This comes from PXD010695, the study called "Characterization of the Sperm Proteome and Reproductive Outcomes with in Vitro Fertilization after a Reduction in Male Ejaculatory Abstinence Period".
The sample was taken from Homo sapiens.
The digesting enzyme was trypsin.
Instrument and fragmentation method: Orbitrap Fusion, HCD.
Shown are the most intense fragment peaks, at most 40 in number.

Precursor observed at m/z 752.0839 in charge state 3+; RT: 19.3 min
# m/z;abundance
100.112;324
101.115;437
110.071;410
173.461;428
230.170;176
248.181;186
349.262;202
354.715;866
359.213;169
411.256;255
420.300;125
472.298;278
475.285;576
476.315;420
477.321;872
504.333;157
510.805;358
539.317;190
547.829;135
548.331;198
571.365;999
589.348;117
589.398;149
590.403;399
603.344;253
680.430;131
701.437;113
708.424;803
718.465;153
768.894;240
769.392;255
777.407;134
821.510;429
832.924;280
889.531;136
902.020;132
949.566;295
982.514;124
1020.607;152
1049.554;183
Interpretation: [TMT6plex]-EIVHIQAGQCGNQIGTK[TMT6plex]
Confidence: high, 95%
Mods: a TMT 6/10/11-plex tag on the N-terminus and a TMT 6/10/11-plex tag on K17
Elemental formula: C91[13C]8H166N26[15N]2O29S
Calculated monoisotopic mass: 2253.2305 Da
Precursor error: -0.3 ppm
Backbone bonds with an ion: 11 of 16
From protein: Tubulin beta-6 chain (TUBB6, Q9BUF5)
Protein positions: 3-19
Protein's organism: Homo sapiens
Residues the ladder does not order: C10-G11, N12-G15, T16-K17
Peak assignments: 477.321 = y_2 +TK[TMT6plex], 889.531 = y_6, 1049.554 = y_8 +CG, 359.213 = b_1 +[TMT6plex]-E, 472.298 = b_2 +I, 571.365 = b_3 +V, 708.424 = b_4 +H, 354.715 = b_4²⁺, 821.510 = b_5 +I, 411.256 = b_5²⁺, 949.566 = b_6 +Q, 475.285 = b_6²⁺, 1020.607 = b_7 +A, 510.805 = b_7²⁺, 539.317 = b_8²⁺ +G, 603.344 = b_9²⁺ +Q, 680.430 = a_4, 110.071 = immonium H, 230.170 = whole tag